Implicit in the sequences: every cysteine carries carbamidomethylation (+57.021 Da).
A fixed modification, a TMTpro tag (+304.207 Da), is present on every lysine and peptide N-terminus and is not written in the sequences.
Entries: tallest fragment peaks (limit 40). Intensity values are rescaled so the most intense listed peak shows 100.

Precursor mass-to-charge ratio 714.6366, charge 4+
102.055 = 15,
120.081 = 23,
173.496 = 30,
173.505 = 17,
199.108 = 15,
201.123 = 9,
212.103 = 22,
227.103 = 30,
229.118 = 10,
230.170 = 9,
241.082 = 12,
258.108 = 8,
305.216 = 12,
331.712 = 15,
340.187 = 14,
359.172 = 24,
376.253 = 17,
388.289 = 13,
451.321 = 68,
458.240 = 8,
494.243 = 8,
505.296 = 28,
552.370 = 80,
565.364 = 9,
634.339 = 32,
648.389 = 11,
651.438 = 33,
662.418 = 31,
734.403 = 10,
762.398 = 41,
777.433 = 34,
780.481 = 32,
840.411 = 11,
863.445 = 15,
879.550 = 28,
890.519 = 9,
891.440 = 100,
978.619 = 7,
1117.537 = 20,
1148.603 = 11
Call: AEEQEPELTSTPNFVVEVTK
Conf.: near certain
PTMs: only the fixed ones | Elemental formula: C114[13C]14H205N25[15N]4O43 | Theoretical neutral mass: 2854.5097 Da | Explained intensity: 76% | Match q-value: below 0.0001 | Precursor neutral mass: 2854.517 Da | Stretches of unproven order: P6-E7, L8-F14
What each peak is: 891.440 -> b5, 552.370 -> y2, 451.321 -> y1, 762.398 -> b4, 651.438 -> y3, 780.481 -> y4, 634.339 -> b3, 227.103 -> int EP, 879.550 -> y5, 505.296 -> b2, 359.172 -> int PNF, 120.081 -> imm(F), 212.103 -> int PN, 1117.537 -> b7, 376.253 -> b1, 102.055 -> imm(E), 199.108 -> int TP, 863.445 -> a5, 340.187 -> int PEL, 305.216 -> whole tag, 229.118 -> int VE, 734.403 -> a4, 201.123 -> int VT, 458.240 -> int PNFV, 258.108 -> int EQ, 978.619 -> y6

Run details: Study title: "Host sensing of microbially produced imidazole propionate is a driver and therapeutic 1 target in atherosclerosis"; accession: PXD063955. The specimen is from Mus musculus. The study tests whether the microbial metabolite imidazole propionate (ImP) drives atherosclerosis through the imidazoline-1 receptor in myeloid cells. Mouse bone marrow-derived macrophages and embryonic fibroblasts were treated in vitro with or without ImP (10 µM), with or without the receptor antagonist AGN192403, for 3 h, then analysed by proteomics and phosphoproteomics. The digestion used trypsin. The instrument in this experiment was Orbitrap Fusion; ions were fragmented by HCD.